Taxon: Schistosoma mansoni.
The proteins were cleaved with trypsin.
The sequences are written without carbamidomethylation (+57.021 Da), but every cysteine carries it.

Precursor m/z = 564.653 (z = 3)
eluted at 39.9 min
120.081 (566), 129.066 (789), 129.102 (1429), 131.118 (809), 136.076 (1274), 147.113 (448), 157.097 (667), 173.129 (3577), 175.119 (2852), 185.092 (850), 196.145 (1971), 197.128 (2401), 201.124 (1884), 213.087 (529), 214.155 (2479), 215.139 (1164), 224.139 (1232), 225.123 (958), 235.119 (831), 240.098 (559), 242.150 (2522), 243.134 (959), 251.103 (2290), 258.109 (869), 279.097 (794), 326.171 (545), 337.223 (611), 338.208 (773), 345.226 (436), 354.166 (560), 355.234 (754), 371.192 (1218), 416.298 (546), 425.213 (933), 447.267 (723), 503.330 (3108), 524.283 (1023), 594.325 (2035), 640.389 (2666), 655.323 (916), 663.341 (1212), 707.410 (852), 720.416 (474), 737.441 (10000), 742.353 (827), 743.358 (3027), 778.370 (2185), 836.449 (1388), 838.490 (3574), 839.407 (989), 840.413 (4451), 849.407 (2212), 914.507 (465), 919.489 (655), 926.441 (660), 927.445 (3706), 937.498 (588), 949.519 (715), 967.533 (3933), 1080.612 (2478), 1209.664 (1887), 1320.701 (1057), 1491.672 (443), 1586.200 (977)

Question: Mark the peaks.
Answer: 175.119: y1; 416.298: y3; 503.330: y4; 640.389: y5; 737.441: y6; 838.490: y7; 967.533: y8; 1080.612: y9; 1209.664: y10; 242.150: b2; 355.234: b3; 720.416: y6-NH3; 949.519: y8-H2O; 1320.701: y11-NH3; 224.139: b2-H2O; 225.123: b2-NH3; 337.223: b3-H2O; 338.208: b3-NH3; 594.325: b5-H2O; 707.410: b6-H2O; 836.449: b7-H2O; 937.498: b8-H2O; 214.155: a2; 173.129: int SL-CO; 201.124: int SL; 215.139: int EI-CO; 235.119: int PH; 240.098: int QE-H2O; 243.134: int EI; 258.109: int QE; 371.192: int LQE

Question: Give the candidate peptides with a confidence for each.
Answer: QLLQEIETPHSLKR
How sure: secure

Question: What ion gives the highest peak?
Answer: m/z 737.441 is due to y6, that is, the last 6 residues (PHSLKR), charge 1+.

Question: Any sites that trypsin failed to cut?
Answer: Total missed: 1 (after K13).